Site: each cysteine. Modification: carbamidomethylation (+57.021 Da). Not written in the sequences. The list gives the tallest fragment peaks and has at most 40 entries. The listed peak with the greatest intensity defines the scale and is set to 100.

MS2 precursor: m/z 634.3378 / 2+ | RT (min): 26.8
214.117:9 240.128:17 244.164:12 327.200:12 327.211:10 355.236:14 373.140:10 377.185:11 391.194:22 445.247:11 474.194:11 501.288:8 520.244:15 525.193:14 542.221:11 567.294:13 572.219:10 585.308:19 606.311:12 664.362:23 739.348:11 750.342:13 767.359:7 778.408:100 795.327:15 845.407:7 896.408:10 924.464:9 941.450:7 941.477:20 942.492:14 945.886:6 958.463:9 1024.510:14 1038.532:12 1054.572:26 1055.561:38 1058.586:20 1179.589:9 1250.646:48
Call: VNLYNYEKPK
Probability: 99%
Modified residues: none | Chemical formula: C59H90N14O17 | Theoretical neutral mass: 1266.6608 Da | Error: +0.2 ppm | Bond coverage: 7 of 9 | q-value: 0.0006
Ion assignments:
214.117 9 b2
240.128 17 unassigned
244.164 12 y2
327.200 12 b3
327.211 10 unassigned
355.236 14 y3-NH3
373.140 10 unassigned
377.185 11 unassigned
391.194 22 int NLY
445.247 11 unassigned
474.194 11 unassigned
501.288 8 unassigned
520.244 15 unassigned
525.193 14 unassigned
542.221 11 unassigned
567.294 13 unassigned
572.219 10 unassigned
585.308 19 unassigned
606.311 12 unassigned
664.362 23 y5
739.348 11 unassigned
750.342 13 b6-NH3
767.359 7 b6
778.408 100 y6
795.327 15 unassigned
845.407 7 unassigned
896.408 10 b7
924.464 9 unassigned
941.450 7 unassigned
941.477 20 y7
942.492 14 unassigned
945.886 6 unassigned
958.463 9 unassigned
1024.510 14 b8
1038.532 12 unassigned
1054.572 26 y8
1055.561 38 unassigned
1058.586 20 unassigned
1179.589 9 unassigned
1250.646 48 unassigned

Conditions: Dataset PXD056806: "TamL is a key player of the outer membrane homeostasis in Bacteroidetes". Species sampled: Flavobacterium johnsoniae. The proteins underwent trypsin digestion. Instrument for these spectra: timsTOF Pro.